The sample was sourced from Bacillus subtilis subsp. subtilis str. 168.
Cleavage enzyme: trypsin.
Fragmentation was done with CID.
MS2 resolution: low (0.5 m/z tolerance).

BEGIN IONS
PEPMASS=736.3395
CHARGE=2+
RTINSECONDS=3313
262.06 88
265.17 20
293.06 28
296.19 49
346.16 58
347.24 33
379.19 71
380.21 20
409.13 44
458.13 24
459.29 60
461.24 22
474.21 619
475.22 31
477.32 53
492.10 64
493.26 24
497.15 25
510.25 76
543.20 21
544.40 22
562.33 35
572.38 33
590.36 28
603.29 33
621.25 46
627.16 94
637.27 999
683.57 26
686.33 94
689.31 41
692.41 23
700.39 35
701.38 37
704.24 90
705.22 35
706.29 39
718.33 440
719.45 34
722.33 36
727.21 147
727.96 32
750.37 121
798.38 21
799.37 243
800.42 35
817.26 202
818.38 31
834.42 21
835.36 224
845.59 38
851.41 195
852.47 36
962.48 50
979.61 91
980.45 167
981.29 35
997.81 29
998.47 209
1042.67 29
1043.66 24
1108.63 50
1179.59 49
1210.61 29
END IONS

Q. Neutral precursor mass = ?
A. 1470.664 Da, where the mass equals 2 times (m/z − 1.00728).

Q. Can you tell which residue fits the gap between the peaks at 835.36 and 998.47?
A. The gap amounts to 163.11; the matching residue is tyrosine (Y) at residue mass 163.06.

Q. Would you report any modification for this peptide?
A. No, none.

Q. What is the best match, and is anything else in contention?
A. EYAEQTIYPDSR (confident)

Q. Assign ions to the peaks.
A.
| m/z | ion |
|---|---|
| 262.06 | y_2 |
| 265.17 | a_2 |
| 293.06 | b_2 |
| 346.16 | b_3-H2O |
| 474.21 | y_4 |
| 590.36 | y_10(2+) |
| 603.29 | b_5-H2O |
| 621.25 | b_5 |
| 637.27 | y_5 |
| 704.24 | b_6-H2O |
| 722.33 | b_6 |
| 727.21 | precursor-H2O(2+) |
| 750.37 | y_6 |
| 817.26 | b_7-H2O |
| 834.42 | y_7-NH3 |
| 835.36 | b_7 |
| 851.41 | y_7 |
| 852.47 | y_7 isotope |
| 962.48 | y_8-NH3 |
| 979.61 | y_8 |
| 980.45 | b_8-H2O |
| 981.29 | b_8-H2O isotope |
| 998.47 | b_8 |
| 1108.63 | y_9 |
| 1179.59 | y_10 |
| 1210.61 | b_10 |

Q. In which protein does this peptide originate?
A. Uracil-DNA glycosylase (ung, P39615), residues 32 to 43.

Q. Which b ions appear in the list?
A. b2, b5, b6, b7, b8 and b10.

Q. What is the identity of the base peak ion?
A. The peak at m/z 637.27 is the ion y_5, which here means the last 5 residues (YPDSR), charge 1+.

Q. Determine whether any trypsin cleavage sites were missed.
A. Missed sites: 0.